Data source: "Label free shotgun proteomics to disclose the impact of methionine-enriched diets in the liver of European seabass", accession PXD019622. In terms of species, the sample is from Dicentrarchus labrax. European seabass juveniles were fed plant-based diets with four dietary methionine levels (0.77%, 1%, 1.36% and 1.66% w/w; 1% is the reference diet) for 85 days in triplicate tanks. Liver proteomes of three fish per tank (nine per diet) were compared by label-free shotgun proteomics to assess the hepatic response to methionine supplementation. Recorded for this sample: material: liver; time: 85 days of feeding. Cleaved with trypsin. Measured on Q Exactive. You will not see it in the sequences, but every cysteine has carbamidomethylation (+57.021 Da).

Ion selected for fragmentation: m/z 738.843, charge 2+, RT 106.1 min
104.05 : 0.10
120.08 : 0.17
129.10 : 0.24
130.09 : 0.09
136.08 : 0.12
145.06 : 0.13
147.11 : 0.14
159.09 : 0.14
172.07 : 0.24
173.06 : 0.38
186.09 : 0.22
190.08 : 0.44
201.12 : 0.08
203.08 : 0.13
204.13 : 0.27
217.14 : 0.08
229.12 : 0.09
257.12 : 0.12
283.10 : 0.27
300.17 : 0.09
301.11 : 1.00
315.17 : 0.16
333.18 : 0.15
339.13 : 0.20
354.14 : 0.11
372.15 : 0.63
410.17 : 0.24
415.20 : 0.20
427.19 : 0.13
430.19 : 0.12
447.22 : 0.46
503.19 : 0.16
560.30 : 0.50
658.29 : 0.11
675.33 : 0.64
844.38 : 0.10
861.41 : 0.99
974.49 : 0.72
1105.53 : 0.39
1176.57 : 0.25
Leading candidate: DGQAMLWDLNEGK
Probability correct: 99%
Modifications: none | Elemental formula: C63H97N17O22S | Share of listed intensity explained: 84% | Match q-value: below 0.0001 | Order taken from the database: D1-G2
Interpreted peaks: b3 301.11, y7 861.41, y8 974.49, y6 675.33, b4 372.15, y5 560.30, y4 447.22, y9 1105.53, b2 173.06, y2 204.13, b3-H2O 283.10, y10 1176.57, y1-H2O 129.10, internal GQ 186.09, internal LWD 415.20, y3-H2O 315.17, b5 503.19, y3 333.18, y1 147.11, W immonium 159.09, internal AM 203.08, a2 145.06, internal GQA 257.12, y4-NH3 430.19, b4-H2O 354.14, y7-NH3 844.38, M immonium 104.05, y1-NH3 130.09, internal LW 300.17, internal DL 229.12, internal DL-CO 201.12